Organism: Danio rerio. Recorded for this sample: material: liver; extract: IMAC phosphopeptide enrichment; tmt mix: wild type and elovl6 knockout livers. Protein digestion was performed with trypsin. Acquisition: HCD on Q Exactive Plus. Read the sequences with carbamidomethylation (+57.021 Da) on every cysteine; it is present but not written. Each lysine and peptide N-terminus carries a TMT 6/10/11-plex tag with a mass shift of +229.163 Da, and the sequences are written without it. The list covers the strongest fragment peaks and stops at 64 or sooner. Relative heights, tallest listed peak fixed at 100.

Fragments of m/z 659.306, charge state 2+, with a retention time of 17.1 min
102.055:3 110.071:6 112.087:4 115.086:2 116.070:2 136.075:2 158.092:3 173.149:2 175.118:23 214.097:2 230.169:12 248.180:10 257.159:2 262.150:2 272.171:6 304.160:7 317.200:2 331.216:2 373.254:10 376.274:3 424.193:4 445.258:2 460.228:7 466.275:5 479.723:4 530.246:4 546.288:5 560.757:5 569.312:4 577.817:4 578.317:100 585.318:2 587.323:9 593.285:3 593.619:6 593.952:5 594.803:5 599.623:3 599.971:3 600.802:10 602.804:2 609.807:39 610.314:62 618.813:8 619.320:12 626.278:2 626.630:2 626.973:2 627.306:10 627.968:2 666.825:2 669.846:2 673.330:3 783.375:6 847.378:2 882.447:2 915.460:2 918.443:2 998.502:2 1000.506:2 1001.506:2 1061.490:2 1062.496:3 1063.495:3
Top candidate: SGAAS[+79.9663]M[+15.9949]DVVR
Confidence: 98%
Competing matches: none close
Modifications: phosphorylation on S5 and oxidation on M6 | Monoisotopic mass: 1316.5999 Da | Bonds covered: 4 of 9 | From protein: 10-formyltetrahydrofolate dehydrogenase (aldh1l1, E3NZ06) | Species: Danio rerio | Order taken from the database: G2-A3, A4-D7
Peaks accounted for:
102.055 3 n/a
110.071 6 n/a
112.087 4 imm R-NH3
115.086 2 n/a
116.070 2 n/a
136.075 2 n/a
158.092 3 y1-NH3
173.149 2 n/a
175.118 23 y1
214.097 2 n/a
230.169 12 tag ion
248.180 10 n/a
257.159 2 y2-NH3
262.150 2 n/a
272.171 6 n/a
304.160 7 n/a
317.200 2 b1
331.216 2 n/a
373.254 10 y3
376.274 3 n/a
424.193 4 n/a
445.258 2 b3
460.228 7 n/a
466.275 5 n/a
479.723 4 n/a
530.246 4 n/a
546.288 5 n/a
560.757 5 n/a
569.312 4 n/a
577.817 4 n/a
578.317 100 n/a
585.318 2 b5-H3PO4
587.323 9 n/a
593.285 3 n/a
593.619 6 n/a
593.952 5 n/a
594.803 5 n/a
599.623 3 n/a
599.971 3 n/a
600.802 10 n/a
602.804 2 n/a
609.807 39 n/a
610.314 62 precursor-H3PO4++
618.813 8 n/a
619.320 12 n/a
626.278 2 n/a
626.630 2 n/a
626.973 2 n/a
627.306 10 precursor-CH4SO++
627.968 2 n/a
666.825 2 n/a
669.846 2 n/a
673.330 3 n/a
783.375 6 n/a
847.378 2 b7-H3PO4
882.447 2 n/a
915.460 2 n/a
918.443 2 n/a
998.502 2 n/a
1000.506 2 n/a
1001.506 2 n/a
1061.490 2 n/a
1062.496 3 n/a
1063.495 3 n/a